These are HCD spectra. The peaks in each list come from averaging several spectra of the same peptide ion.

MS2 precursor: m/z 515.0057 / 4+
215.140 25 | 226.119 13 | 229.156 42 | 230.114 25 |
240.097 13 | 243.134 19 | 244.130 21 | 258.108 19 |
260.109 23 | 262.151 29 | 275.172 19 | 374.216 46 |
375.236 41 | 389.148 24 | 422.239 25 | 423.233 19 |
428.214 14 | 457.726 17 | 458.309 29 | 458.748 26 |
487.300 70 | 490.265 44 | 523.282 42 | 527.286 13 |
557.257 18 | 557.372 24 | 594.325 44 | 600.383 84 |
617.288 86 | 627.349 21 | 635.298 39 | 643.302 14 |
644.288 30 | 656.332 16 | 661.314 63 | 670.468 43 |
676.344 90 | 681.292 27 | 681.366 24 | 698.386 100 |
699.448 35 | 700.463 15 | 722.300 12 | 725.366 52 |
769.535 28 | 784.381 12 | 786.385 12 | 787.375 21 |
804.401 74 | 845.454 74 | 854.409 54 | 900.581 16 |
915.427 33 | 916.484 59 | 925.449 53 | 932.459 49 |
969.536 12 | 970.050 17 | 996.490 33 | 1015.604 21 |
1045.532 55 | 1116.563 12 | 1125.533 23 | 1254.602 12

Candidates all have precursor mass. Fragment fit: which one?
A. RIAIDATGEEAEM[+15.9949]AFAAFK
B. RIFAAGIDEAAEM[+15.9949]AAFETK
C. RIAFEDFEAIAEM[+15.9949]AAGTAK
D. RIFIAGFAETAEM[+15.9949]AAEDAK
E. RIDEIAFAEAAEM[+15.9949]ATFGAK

Answer: E
The number of matched b and y ions is 0 for A, 0 for B, 0 for C, 0 for D and 13 for E.

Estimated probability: 0.99
Fragment matches:
y5^2+ 262.151
y3 275.172
y4 422.239
b7^2+ 423.233
b8^2+ 458.748
y5 523.282
y6 594.325
b5 627.349
b6-NH3 681.366
b6 698.386
b7 845.454
b8 916.484
b9 1045.532
b10 1116.563